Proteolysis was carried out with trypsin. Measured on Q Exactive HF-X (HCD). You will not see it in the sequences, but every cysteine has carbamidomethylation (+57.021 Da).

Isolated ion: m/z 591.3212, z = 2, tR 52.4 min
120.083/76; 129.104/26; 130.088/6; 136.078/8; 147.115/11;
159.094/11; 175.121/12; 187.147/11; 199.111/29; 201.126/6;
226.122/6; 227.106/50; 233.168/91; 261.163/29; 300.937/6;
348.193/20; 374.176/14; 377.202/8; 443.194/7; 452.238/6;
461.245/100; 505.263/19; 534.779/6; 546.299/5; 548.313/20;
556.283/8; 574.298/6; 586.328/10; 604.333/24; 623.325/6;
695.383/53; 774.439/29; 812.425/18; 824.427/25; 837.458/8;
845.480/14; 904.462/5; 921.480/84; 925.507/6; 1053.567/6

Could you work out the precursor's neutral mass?
The value is 1180.628 Da, the product of (m/z − 1.00728) and 2.

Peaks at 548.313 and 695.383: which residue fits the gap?
Gap: 147.070 | Match: phenylalanine (F) | Residue mass: 147.068

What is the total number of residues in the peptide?
10 residues.

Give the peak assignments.
147.115: y1; 348.193: y3; 548.313: y5; 695.383: y6; 824.427: y7; 461.245: y8^2; 534.779: y9^2; 261.163: b2; 921.480: b8; 129.104: y1-18; 130.088: y1-17; 904.462: y8-17; 452.238: y8-18^2; 233.168: a2; 199.111: internal PE-28; 201.126: internal SI; 227.106: internal PE; 374.176: internal FPE; 574.298: internal PEFSI; 120.083: immonium F

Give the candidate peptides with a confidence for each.
IFPEFSISNK, high, 99%

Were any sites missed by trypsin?
No site was missed.

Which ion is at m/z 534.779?
mz=534.779; ion=y9^2; description=the last 9 residues (FPEFSISNK), charge 2+